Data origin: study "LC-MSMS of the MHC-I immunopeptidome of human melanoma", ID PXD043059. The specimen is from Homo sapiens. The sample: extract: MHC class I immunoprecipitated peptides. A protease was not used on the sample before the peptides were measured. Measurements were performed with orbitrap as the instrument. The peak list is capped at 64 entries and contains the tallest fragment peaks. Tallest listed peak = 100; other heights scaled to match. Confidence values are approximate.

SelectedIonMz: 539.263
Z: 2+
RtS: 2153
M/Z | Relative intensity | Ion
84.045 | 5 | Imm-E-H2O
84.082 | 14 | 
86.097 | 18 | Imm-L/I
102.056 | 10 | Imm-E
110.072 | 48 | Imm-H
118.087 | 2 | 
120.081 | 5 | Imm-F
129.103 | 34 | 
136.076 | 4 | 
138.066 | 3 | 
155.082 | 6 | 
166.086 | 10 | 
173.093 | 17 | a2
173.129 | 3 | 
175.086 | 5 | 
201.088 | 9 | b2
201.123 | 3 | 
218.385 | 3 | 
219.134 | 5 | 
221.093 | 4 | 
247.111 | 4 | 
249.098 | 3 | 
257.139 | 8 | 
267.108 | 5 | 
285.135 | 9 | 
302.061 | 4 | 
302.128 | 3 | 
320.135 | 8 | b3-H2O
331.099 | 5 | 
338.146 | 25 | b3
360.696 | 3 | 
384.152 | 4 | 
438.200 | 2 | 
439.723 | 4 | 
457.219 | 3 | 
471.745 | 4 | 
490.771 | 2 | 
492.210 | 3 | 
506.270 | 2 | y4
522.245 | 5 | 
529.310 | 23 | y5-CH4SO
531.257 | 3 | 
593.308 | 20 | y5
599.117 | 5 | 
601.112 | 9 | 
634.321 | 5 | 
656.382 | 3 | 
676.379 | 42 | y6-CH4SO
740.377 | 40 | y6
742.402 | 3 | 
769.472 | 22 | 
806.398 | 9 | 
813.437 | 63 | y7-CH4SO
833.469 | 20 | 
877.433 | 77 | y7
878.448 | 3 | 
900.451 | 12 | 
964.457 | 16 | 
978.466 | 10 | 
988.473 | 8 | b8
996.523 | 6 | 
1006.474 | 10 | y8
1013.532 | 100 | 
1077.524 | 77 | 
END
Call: AEHFSM[+15.9949]IRA
Confidence: 0.99
Modifications: oxidation on M6
Order not fixed by the main ion series: M6-R8